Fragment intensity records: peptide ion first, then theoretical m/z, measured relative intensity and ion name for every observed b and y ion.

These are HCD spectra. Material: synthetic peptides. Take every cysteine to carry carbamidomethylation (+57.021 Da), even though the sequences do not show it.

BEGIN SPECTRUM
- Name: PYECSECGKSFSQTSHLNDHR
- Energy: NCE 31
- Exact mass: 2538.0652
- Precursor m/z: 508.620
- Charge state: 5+
Peak m/z abundance Ion
1 175.119 0.25 y1
2 261.123 0.22 b2
3 312.178 1.00 y2
4 327.670 0.02 y5^2
5 390.166 0.31 b3
6 396.199 0.19 y6^2
7 427.205 0.05 y3
8 439.715 0.12 y7^2
9 490.239 0.32 y8^2
10 538.597 0.06 y14^3
11 541.248 0.24 y4
12 550.197 0.20 b4
13 554.268 0.08 y9^2
14 591.941 0.34 y15^3
15 597.784 0.17 y10^2
16 599.729 0.04 b10^2
17 634.955 0.05 y16^3
18 637.229 0.06 b5
19 654.332 0.30 y5
20 663.966 0.05 y17^3
21 671.318 0.06 y11^2
22 714.834 0.19 y12^2
23 717.309 0.03 y18^3
24 766.271 0.04 b6
25 791.391 0.10 y6
26 807.393 0.04 y14^2
27 878.423 0.08 y7
28 979.470 0.04 y8
END SPECTRUM

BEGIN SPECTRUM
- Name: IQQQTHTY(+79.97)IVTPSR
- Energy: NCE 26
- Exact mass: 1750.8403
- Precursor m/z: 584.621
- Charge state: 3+
Peak m/z abundance Ion
1 175.119 0.05 y1
2 180.106 0.03 y3^2
3 230.629 0.03 y4^2
4 242.150 1.00 b2
5 262.151 0.02 y2
6 359.204 0.39 y3
7 370.208 0.11 b3
8 419.214 0.02 b7^2
9 460.251 0.44 y4
10 508.744 0.08 y8^2
11 540.729 0.33 b8^2
12 559.320 0.34 y5
13 577.274 0.23 y9^2
14 597.271 0.14 b9^2
15 627.798 0.34 y10^2
16 672.404 0.16 y6
17 691.827 0.13 y11^2
18 697.329 0.02 b11^2
19 736.374 0.03 b6
20 755.856 0.85 y12^2
21 819.885 0.21 y13^2
22 915.434 0.10 y7
23 1016.481 0.12 y8
24 1080.451 0.05 b8
25 1193.535 0.05 b9
26 1254.588 0.02 y10
END SPECTRUM

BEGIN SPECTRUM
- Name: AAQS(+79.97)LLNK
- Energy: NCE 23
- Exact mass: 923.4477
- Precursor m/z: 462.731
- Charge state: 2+
Peak m/z abundance Ion
1 143.081 0.54 b2
2 147.113 0.29 y1
3 261.156 0.47 y2
4 271.140 0.13 b3
5 374.240 0.27 y3
6 391.694 1.00 y6^2
7 427.213 0.62 y7^2
8 487.324 0.11 y4
9 654.322 0.48 y5
10 782.381 0.31 y6
11 853.418 0.08 y7
END SPECTRUM

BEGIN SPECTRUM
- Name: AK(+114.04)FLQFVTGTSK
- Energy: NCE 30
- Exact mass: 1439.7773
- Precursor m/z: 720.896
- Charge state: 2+
Peak m/z abundance Ion
1 147.113 0.04 y1
2 234.145 0.08 y2
3 314.182 0.26 b2
4 335.193 0.04 y3
5 392.214 0.14 y4
6 461.251 0.22 b3
7 493.262 0.30 y5
8 574.335 0.10 b4
9 592.330 0.16 y6
10 685.377 0.17 y11^2
11 702.393 0.07 b5
12 739.398 0.33 y7
13 849.462 0.09 b6
14 867.457 0.35 y8
15 948.530 0.06 b7
16 980.541 0.46 y9
17 1049.578 0.03 b8
18 1127.609 1.00 y10
19 1207.647 0.02 b10
END SPECTRUM